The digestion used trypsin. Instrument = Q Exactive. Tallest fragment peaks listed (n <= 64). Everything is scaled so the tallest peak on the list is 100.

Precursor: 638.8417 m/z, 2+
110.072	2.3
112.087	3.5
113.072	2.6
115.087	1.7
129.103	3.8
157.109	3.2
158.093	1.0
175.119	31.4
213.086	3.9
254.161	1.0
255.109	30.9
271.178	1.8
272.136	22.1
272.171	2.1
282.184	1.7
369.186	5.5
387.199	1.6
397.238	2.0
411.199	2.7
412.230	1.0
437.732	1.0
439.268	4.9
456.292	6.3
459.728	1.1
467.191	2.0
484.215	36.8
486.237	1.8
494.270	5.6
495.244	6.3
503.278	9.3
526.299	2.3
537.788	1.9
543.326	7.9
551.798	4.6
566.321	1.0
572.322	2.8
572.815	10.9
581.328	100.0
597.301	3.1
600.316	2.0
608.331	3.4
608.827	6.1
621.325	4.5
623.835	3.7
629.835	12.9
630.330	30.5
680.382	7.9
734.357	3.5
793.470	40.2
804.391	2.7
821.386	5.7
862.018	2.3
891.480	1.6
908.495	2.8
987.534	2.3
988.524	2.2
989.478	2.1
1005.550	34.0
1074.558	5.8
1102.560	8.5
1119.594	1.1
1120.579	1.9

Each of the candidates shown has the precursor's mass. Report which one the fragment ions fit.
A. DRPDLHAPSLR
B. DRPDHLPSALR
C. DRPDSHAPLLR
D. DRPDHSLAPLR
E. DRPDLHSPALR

Option E. The number of matched b and y ions is 18 for A, 17 for B, 13 for C, 16 for D and 21 for E.

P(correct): 99%
What each peak is:
* 110.07 = immonium H
* 112.09 = immonium R-NH3
* 157.11 = y1-H2O
* 158.09 = y1-NH3
* 175.12 = y1
* 213.09 = internal PD
* 254.16 = internal RP
* 255.11 = b2-NH3
* 271.18 = y2-NH3
* 272.14 = b2
* 369.19 = b3
* 397.24 = y7(2+)
* 411.20 = b7(2+)
* 439.27 = y4-NH3
* 456.29 = y4
* 459.73 = b8(2+)
* 467.19 = b4-NH3
* 484.22 = b4
* 486.24 = b9-H2O(2+)
* 494.27 = y9-H2O(2+)
* 495.24 = b9(2+)
* 503.28 = y9(2+)
* 526.30 = y5-NH3
* 543.33 = y5
* 572.32 = y10-H2O(2+)
* 572.82 = y10-NH3(2+)
* 581.33 = y10(2+)
* 597.30 = b5
* 629.84 = precursor-H2O(2+)
* 630.33 = precursor-NH3(2+)
* 680.38 = y6
* 734.36 = b6
* 793.47 = y7
* 821.39 = b7
* 908.50 = y8
* 987.53 = y9-H2O
* 988.52 = y9-NH3
* 989.48 = b9
* 1005.55 = y9
* 1102.56 = b10